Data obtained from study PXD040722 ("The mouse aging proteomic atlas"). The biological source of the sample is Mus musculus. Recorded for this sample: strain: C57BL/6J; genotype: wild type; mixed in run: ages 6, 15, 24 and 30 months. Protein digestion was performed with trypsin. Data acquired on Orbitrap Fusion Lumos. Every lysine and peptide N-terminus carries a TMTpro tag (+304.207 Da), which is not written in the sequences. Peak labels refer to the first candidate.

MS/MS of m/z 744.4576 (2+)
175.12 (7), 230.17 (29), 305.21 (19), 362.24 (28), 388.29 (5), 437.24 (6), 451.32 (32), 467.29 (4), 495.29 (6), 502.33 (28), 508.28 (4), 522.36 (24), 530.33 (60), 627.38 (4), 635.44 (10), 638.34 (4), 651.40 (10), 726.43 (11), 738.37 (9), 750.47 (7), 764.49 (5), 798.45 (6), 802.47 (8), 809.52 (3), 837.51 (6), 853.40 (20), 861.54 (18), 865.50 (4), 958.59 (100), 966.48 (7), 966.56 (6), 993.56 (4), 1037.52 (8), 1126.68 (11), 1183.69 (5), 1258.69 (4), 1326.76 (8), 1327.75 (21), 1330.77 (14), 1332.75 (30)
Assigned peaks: 305.21 -> intact tag, 362.24 -> b1, 437.24 -> internal-PPLE, 451.32 -> y1, 502.33 -> a3, 508.28 -> internal-PPLEA, 522.36 -> y2, 530.33 -> b3, 627.38 -> b4, 651.40 -> y3, 764.49 -> y4, 809.52 -> a6, 837.51 -> b6, 861.54 -> y5, 958.59 -> y6, 966.56 -> b7, 1126.68 -> y8
Proposed peptide: GPAPPLEAK
Reliability: 0.99
Modifications: only the fixed ones | Molecular formula: C56[13C]14H116N12[15N]4O18 | Mass error: +0.1 ppm | Explained intensity: 61% | Bond coverage: 7 of 8 | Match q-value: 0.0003 | Taxon: Mus musculus | Measured neutral mass: 1486.901 Da | Order not shown by the fragments: P2-A3